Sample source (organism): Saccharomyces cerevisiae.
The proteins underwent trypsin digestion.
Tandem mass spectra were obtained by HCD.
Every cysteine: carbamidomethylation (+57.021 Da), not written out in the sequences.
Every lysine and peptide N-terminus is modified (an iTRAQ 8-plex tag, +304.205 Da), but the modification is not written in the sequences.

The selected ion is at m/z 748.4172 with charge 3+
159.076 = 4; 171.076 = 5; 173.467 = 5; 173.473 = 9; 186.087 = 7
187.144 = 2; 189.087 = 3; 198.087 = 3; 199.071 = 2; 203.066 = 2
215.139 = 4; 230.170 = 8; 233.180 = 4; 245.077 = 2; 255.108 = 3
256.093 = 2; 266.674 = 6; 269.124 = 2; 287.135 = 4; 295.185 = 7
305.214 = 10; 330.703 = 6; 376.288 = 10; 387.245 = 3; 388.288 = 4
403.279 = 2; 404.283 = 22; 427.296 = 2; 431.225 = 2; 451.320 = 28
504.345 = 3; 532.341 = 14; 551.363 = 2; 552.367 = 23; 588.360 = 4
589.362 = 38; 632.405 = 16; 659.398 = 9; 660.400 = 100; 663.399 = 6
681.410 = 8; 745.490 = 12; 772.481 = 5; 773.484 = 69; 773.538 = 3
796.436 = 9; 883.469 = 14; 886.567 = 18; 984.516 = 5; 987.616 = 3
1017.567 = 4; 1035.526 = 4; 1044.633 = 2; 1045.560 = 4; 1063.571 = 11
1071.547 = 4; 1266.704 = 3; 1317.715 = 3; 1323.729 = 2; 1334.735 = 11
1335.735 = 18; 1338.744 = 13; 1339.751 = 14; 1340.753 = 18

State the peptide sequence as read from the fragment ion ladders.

Converting the precursor at m/z 748.4172 (3+) to neutral mass gives 2242.230 Da.

y series, C-terminal residue first, counted from water plus a proton (19.018):
y1 451.320: +432.302 = K(+304.21)
y2 552.367: +101.047 = T
y3 681.410: +129.043 = E
y4 796.436: +115.026 = D
y5 883.469: +87.033 = S
y6 984.516: +101.047 = T
y7 1071.547: +87.031 = S
Delta mass, final y ion to intact peptide (MH+): 1171.69 = residues not identified by this step

Start at 1.007 (a proton) and follow the b series from the N-terminus:
b1 404.283: +403.276 = V with the terminal +304.21
b2 532.341: +128.058 = Q
b3 589.362: +57.021 = G
b4 660.400: +71.038 = A
b5 773.484: +113.084 = L/I
b6 886.567: +113.083 = L/I
b7 987.616: +101.049 = T
b8 1044.633: +57.017 = G

Between the cleavages of b 1044.633 and y 1071.547, by the precursor mass: 128.06 = Q

Assigned peptide VQGAILTGQSTSDETK, theoretical mass 2242.227 Da. Note that the steps do not separate L from I.

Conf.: 0.99
Labelled peaks:
int TG 159.076
int ST-H2O 171.076
int QG 186.087
int LT-CO 187.144
int ST 189.087
int SD 203.066
int LT 215.139
int DE 245.077
int TGQ-H2O 269.124
int TGQ 287.135
cleaved tag 305.214
a1 376.288
b1 404.283
y1 451.320
a2 504.345
b2 532.341
y2 552.367
b3 589.362
a4 632.405
b4 660.400
y3-H2O 663.399
y3 681.410
a5 745.490
b5 773.484
y4 796.436
y5 883.469
b6 886.567
y6 984.516
b7 987.616
b8 1044.633
y7 1071.547